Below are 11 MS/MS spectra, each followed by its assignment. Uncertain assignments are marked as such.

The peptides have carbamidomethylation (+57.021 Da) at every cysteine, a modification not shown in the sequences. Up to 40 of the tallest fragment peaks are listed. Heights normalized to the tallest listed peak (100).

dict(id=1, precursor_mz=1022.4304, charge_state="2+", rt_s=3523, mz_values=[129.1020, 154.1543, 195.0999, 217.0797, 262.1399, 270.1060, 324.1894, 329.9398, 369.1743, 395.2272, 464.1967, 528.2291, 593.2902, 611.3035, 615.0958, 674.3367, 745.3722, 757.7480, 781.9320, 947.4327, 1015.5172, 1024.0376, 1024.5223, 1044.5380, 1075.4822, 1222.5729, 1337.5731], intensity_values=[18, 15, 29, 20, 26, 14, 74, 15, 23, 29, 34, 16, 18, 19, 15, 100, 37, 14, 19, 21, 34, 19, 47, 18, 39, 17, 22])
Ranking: no confident match

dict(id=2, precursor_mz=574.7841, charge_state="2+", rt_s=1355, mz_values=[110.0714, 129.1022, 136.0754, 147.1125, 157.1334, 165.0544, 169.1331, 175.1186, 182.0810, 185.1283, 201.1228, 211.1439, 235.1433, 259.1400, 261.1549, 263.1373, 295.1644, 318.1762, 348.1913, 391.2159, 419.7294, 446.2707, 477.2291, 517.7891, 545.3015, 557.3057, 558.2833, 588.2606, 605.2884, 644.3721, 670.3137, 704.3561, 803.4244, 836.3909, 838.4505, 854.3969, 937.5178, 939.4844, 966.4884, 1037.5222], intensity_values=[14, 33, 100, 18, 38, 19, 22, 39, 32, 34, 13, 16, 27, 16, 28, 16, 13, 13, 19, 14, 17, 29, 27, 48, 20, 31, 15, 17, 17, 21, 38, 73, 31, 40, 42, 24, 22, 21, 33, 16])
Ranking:
1. TRPEGEPSLY: medium, 75%
Peak annotations: 182.08 -> y1; 295.16 -> y2; 670.31 -> b6; 854.40 -> b8; 836.39 -> b8-18; 136.08 -> immonium Y

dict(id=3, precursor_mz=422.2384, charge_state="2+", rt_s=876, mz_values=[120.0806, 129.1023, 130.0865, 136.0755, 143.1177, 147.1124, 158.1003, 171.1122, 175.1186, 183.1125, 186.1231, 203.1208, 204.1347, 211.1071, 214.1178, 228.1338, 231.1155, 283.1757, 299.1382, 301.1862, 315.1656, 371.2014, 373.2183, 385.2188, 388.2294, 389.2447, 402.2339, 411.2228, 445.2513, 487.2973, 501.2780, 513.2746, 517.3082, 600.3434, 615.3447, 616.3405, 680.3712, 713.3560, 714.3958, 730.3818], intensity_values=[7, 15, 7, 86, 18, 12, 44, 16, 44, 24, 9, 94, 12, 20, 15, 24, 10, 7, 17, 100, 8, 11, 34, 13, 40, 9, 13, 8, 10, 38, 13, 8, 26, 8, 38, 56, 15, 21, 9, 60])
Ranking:
1. LNEVNVR: fairly high, 90%
Peak annotations: 175.12 -> y1; 388.23 -> y3; 487.30 -> y4; 616.34 -> y5; 730.38 -> y6; 228.13 -> b2; 371.20 -> y3-17; 713.36 -> y6-17; 211.11 -> b2-17

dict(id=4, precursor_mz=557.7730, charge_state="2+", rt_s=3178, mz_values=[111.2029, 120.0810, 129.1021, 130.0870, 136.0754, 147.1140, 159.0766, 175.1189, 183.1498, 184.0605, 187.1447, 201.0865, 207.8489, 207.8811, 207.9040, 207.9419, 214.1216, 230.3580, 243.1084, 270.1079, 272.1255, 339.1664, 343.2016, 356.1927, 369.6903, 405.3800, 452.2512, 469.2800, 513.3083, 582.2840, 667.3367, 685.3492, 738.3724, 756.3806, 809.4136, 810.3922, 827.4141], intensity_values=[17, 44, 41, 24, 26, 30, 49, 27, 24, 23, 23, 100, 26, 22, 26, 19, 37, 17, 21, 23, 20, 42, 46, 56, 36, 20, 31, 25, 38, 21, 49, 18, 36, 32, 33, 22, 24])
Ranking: unidentified

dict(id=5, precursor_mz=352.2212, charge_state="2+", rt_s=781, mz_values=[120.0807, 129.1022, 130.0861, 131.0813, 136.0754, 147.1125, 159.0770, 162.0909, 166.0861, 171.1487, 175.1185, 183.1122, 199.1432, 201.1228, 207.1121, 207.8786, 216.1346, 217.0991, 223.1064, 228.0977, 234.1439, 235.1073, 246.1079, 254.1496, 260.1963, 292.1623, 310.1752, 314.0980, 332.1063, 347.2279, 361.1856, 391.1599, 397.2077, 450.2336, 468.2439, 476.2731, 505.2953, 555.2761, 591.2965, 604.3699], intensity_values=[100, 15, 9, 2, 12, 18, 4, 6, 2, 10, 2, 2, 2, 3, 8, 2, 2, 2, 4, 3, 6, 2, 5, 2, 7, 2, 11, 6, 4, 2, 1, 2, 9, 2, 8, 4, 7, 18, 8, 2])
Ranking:
1. VVASLSK: medium, 80%
Peak annotations: 147.11 -> y1; 234.14 -> y2; 347.23 -> y3; 505.30 -> y5; 604.37 -> y6; 199.14 -> b2; 129.10 -> y1-18; 130.09 -> y1-17; 216.13 -> y2-18; 171.15 -> a2

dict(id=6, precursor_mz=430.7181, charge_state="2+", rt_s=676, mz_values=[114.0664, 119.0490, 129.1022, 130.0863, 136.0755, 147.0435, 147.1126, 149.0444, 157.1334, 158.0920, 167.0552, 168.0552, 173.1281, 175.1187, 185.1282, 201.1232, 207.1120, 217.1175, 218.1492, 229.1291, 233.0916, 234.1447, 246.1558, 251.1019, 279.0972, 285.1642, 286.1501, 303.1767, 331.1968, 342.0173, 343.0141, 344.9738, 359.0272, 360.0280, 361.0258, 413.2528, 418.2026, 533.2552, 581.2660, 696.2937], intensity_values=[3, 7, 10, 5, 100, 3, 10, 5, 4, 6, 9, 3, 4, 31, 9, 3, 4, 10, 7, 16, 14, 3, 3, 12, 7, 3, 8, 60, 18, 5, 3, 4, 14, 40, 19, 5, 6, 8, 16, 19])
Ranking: not identified

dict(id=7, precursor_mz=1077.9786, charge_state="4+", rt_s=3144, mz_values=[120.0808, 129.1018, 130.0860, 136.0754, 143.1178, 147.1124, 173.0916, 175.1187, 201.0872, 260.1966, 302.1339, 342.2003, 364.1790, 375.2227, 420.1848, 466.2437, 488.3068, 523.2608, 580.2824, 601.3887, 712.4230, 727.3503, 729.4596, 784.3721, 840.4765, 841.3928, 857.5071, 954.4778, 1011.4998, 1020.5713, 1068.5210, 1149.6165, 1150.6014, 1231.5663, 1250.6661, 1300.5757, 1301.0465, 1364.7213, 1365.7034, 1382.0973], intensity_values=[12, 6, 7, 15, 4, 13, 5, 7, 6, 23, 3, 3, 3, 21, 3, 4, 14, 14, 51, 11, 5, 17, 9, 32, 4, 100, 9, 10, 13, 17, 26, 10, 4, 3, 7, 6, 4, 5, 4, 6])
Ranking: unknown

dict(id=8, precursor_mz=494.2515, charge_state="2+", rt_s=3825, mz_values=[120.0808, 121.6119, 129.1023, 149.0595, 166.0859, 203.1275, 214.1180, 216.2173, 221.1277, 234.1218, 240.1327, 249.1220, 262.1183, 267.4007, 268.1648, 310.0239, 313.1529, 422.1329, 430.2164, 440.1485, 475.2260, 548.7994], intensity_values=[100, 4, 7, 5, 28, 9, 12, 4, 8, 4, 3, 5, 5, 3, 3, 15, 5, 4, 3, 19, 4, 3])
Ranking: unidentified

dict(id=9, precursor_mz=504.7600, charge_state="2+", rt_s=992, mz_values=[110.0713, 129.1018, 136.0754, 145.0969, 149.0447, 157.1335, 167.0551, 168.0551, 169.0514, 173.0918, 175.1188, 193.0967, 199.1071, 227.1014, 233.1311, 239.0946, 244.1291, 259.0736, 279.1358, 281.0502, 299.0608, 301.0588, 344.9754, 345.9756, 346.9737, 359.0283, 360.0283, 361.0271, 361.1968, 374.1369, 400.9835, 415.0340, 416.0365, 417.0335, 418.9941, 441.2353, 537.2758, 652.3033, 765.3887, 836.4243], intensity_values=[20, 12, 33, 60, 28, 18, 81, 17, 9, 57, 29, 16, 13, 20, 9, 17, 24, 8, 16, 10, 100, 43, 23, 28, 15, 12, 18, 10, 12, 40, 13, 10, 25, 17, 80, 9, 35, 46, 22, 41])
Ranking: not identified

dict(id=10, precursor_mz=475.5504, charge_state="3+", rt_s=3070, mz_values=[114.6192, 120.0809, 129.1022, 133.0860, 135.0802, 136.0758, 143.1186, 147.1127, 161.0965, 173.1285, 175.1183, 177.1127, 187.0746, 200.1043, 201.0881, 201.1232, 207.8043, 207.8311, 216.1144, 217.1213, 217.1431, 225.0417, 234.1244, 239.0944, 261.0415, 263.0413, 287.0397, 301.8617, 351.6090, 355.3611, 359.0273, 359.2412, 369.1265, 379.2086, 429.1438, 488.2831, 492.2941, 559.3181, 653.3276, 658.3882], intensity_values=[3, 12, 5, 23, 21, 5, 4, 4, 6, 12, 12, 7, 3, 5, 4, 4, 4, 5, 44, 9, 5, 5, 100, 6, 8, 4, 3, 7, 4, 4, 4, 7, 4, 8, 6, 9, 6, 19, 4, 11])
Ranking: unidentified

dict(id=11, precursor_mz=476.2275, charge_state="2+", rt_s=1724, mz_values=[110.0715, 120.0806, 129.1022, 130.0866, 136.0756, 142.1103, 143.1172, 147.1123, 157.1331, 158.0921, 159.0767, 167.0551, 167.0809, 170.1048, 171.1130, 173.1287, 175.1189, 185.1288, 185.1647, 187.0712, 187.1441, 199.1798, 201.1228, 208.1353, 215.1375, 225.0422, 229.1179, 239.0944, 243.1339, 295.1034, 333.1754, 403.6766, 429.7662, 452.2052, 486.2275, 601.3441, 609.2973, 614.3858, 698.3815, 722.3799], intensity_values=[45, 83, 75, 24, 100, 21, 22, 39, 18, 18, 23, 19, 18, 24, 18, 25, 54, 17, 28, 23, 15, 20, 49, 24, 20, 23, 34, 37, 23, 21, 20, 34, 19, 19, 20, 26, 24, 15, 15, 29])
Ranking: unknown

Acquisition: Protease used: trypsin. MS2 spectra: HCD, acquired on Q Exactive.